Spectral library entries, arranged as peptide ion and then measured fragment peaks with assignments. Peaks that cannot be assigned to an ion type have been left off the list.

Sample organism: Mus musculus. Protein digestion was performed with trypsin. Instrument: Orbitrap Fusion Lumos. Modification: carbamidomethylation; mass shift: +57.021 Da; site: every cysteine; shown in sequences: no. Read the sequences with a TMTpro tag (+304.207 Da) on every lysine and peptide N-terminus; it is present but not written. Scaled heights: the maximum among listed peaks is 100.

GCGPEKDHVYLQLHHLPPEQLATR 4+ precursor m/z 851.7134
1. 110.072,53 imm H
2. 158.093,2 y(1)-NH3
3. 175.119,8 y(1)
4. 223.155,8 internal LH-CO
5. 251.150,7 internal LH
6. 456.252,7 y(8)(2+)
7. 497.259,11 b(8)(3+)
8. 530.283,6 b(9)(3+)
9. 530.617,8 b(9)(3+) isotope
10. 579.290,5 b(3)
11. 584.638,9 b(10)(3+)
12. 584.969,11 b(10)(3+) isotope
13. 588.345,9 y(5)
14. 622.331,11 b(11)(3+)
15. 665.018,6 b(12)(3+)
16. 676.857,11 b(7)(2+)
17. 745.394,13 b(8)(2+)
18. 794.920,7 b(9)(2+)
19. 814.439,9 y(7)
20. 876.457,14 b(10)(2+)
21. 894.471,10 y(8)-NH3
22. 911.497,100 y(8)
23. 932.990,7 b(11)(2+)
24. 942.518,4 y(21)(3+)
25. 997.037,13 b(12)(2+)
26. 997.533,18 b(12)(2+) isotope
27. 1024.582,22 y(9)
28. 1053.580,5 b(13)(2+)
29. 1113.565,6 b(14)-NH3(2+)
30. 1161.643,15 y(10)
31. 1298.714,5 y(11)
P(correct): 0.99

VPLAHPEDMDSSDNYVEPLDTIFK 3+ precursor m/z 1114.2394
1. 110.072,30 imm H
2. 136.076,11 imm Y
3. 183.150,14 internal PL-CO
4. 211.146,7 internal PL
5. 305.214,29 intact tag
6. 326.173,13 internal VEP
7. 342.131,16 internal PED
8. 376.290,26 a(1)
9. 404.285,100 b(1)
10. 411.761,11 b(5)(2+)
11. 427.222,11 internal PLDT
12. 451.322,52 y(1)
13. 524.815,9 b(7)(2+)
14. 582.327,13 b(8)(2+)
15. 586.430,7 a(3)
16. 588.199,19 internal PEDMD
17. 598.392,72 y(2)
18. 614.421,20 b(3)
19. 685.462,54 b(4)
20. 705.362,8 b(10)(2+)
21. 711.472,18 y(3)
22. 748.876,7 b(11)(2+)
23. 794.518,19 y(4)-H2O
24. 812.523,19 y(4)
25. 822.518,53 b(5)
26. 849.902,18 b(13)(2+)
27. 898.413,10 b(14)-NH3(2+)
28. 906.928,32 b(14)(2+)
29. 927.553,21 y(5)
30. 1137.693,34 y(7)
P(correct): 0.99

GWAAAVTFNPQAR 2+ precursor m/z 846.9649
1. 101.072,38 imm Q
2. 120.081,100 imm F
3. 158.093,18 y(1)-NH3
4. 159.093,28 imm W
5. 175.119,98 y(1)
6. 305.215,69 intact tag
7. 362.237,43 b(1)
8. 454.245,31 y(4)-NH3
9. 471.270,20 y(4)
10. 520.323,17 a(2)
11. 568.289,22 y(5)-NH3
12. 619.358,26 b(3)
13. 690.388,19 b(4)
14. 761.429,24 b(5)
P(correct): 0.99

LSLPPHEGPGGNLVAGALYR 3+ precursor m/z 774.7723
1. 102.055,3 imm E
2. 110.072,32 imm H
3. 136.077,5 imm Y
4. 155.082,2 internal GP
5. 158.093,3 y(1)-NH3
6. 175.120,13 y(1)
7. 195.116,2 internal PP
8. 207.125,5 internal PH-CO
9. 212.105,2 internal GPG
10. 235.121,7 internal PH
11. 249.099,2 internal HE-H2O
12. 267.111,3 internal HE
13. 285.158,1 internal GNL
14. 305.216,6 intact tag
15. 321.158,2 y(2)-NH3
16. 326.147,3 internal PGGN
17. 332.173,2 internal PPH
18. 338.185,2 y(2)
19. 364.164,2 internal PHE
20. 390.307,3 a(1)
21. 418.301,11 b(1)
22. 439.234,3 internal PGGNL
23. 461.217,5 internal PPHE
24. 475.293,7 b(6)(2+)
25. 487.322,10 b(2)-H2O
26. 505.334,31 b(2)
27. 518.240,4 internal PPHEG
28. 539.813,5 b(7)(2+)
29. 568.332,5 b(8)(2+)
30. 579.328,6 y(5)
31. 590.423,11 a(3)
32. 600.405,12 b(3)-H2O
33. 618.418,100 b(3)
34. 650.368,10 y(6)
35. 715.463,3 b(4)
36. 730.893,6 b(12)(2+)
37. 749.432,12 y(7)
38. 755.902,6 y(15)(2+)
39. 804.424,5 y(16)(2+)
40. 843.936,2 y(17)-H2O(2+)
41. 852.950,11 y(17)(2+)
42. 862.514,5 y(8)
43. 949.584,3 b(6)
44. 976.564,4 y(9)
45. 1033.590,5 y(10)
46. 1090.613,7 y(11)
47. 1187.659,19 y(12)
48. 1227.661,4 y(13)-NH3
49. 1244.680,38 y(13)
50. 1355.716,4 y(14)-H2O
51. 1373.724,19 y(14)
52. 1510.799,8 y(15)
53. 1607.842,5 y(16)
54. 1704.876,3 y(17)
P(correct): 0.99

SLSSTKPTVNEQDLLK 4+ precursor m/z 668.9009
1. 101.072,6 imm Q
2. 171.115,6 internal PT-CO
3. 181.098,13 internal PT-H2O
4. 199.107,6 internal PT
5. 201.124,6 internal LS
6. 244.094,11 internal NE
7. 305.214,28 intact tag
8. 392.249,12 b(1)
9. 451.321,99 y(1)
10. 505.334,14 b(2)
11. 564.406,56 y(2)
12. 592.367,18 b(3)
13. 597.878,16 b(6)-H2O(2+)
14. 606.877,100 b(6)(2+)
15. 646.399,6 b(7)-H2O(2+)
16. 677.490,15 y(3)
17. 679.403,8 b(4)
18. 696.928,8 b(8)-H2O(2+)
19. 705.933,16 b(8)(2+)
20. 746.449,7 b(9)-H2O(2+)
21. 755.458,9 b(9)(2+)
22. 792.518,11 y(4)
23. 812.486,9 b(10)(2+)
24. 920.565,7 y(5)
25. 998.538,11 b(13)(2+)
P(correct): 0.99